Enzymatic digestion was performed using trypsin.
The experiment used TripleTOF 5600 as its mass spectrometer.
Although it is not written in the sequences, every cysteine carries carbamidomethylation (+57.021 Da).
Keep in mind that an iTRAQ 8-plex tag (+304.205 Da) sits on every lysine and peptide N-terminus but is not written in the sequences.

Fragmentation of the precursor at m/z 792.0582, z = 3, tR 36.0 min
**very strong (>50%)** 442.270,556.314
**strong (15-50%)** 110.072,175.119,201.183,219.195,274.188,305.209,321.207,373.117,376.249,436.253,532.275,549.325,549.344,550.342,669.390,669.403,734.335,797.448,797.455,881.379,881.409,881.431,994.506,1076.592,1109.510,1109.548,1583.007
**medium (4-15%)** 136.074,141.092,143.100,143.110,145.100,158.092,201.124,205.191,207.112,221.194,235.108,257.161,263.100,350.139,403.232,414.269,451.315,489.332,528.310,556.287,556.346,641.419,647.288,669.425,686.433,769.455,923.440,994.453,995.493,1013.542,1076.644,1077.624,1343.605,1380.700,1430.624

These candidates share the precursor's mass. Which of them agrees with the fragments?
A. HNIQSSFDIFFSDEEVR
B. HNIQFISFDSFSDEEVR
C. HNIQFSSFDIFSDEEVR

C fits best. Matched b and y fragment ions: 11 for A, 12 for B and 15 for C.

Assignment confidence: confident
Peaks accounted for:
110.07  imm. H
158.09  y1-17
175.12  y1
207.11  internal FS-28
235.11  internal FS
257.16  y2-17
263.10  internal FD
274.19  y2
403.23  y3
414.27  a1
442.27  b1
528.31  a2
532.28  y4
556.31  b2
647.29  y5
669.40  b3
734.34  y6
797.46  b4
881.41  y7
1013.54  b6-18
1109.51  y9
1343.61  y11
1380.70  b9
1430.62  y12